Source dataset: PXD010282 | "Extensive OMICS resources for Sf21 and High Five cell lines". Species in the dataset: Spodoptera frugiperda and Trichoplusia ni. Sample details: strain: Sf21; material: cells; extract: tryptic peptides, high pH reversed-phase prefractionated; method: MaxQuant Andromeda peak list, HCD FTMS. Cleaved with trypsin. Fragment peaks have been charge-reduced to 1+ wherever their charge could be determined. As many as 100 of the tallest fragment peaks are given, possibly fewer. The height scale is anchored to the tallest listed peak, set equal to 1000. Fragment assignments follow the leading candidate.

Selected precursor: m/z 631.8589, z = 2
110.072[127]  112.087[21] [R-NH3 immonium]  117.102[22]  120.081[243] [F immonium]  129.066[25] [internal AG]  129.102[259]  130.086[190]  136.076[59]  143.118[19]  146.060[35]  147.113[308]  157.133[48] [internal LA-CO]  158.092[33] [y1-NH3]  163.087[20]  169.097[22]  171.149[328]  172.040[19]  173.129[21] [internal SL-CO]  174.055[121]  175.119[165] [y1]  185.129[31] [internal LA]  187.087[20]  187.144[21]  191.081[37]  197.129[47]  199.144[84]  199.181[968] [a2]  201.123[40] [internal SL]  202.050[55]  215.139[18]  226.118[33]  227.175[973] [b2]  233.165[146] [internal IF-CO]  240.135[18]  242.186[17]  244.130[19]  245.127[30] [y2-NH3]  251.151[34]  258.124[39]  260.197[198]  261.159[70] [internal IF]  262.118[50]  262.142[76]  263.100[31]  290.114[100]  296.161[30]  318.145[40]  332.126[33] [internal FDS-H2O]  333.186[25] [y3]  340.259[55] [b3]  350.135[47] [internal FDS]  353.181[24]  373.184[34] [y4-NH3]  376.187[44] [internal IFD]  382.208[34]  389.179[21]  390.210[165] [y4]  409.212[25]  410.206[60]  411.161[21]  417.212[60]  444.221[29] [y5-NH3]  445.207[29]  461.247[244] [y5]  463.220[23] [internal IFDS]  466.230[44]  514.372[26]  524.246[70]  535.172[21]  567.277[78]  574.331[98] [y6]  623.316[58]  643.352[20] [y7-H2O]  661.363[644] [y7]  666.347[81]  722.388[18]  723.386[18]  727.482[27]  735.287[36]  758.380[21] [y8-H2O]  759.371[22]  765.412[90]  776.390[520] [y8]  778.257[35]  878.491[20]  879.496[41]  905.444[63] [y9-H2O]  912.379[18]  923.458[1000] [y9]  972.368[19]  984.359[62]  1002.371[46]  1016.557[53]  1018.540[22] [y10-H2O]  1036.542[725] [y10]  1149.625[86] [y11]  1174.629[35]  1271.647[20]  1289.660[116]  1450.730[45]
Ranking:
1. ILIFDSLAGASR 99%
PTMs: none | Monoisotopic mass: 1261.7030 Da | Explained intensity: 63% | Bonds covered: 10 of 11 | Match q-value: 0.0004 | Observed mass: 1261.703 Da